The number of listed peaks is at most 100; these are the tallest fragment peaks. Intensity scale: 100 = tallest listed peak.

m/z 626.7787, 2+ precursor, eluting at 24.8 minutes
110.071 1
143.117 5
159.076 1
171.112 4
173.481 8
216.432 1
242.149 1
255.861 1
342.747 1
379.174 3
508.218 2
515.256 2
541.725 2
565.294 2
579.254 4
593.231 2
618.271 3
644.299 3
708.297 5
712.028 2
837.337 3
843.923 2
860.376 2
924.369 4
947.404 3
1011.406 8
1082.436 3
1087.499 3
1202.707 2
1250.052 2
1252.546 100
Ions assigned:
- 379.174: y3
- 508.218: y4
- 579.254: y5
- 708.297: y6
- 837.337: y7
- 924.369: y8
- 1011.406: y9
- 1082.436: y10
- 541.725: y10++
- 171.112: b2
- 242.149: b3
- 1087.499: b11
- 515.256: y5-CH4SO
- 644.299: y6-CH4SO
- 860.376: y8-CH4SO
- 947.404: y9-CH4SO
- 143.117: a2
- 1252.546: prec
Call: GLASSEEAEGRM[+15.9949] [almost certain]
Molecular formula: C48H81N15O22S | Theoretical neutral mass: 1251.5401 Da | Precursor mass error: +2.2 ppm | Share of listed intensity explained: 85% | Bonds covered: 9 of 11 | Source protein: RNA-binding protein 6 (RBM6, P78332) | Position in protein: 1076-1087 | Species: Homo sapiens | Residues whose order the peaks leave open: G1-L2, G10-R11

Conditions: The sample was prepared from Homo sapiens. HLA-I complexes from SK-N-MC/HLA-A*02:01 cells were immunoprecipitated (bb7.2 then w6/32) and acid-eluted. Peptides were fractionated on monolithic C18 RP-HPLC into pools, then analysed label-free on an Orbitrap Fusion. The sample: run type: fraction series; strain: SK-N-MC expressing HLA-A*02:01; material: cells; health: Ewing sarcoma; treatment: untreated; extract: HLA class I peptides (bb7.2 immunoprecipitation); fraction: 2. The peptides went into the measurement without being digested by a protease. Spectrometer: Orbitrap Fusion.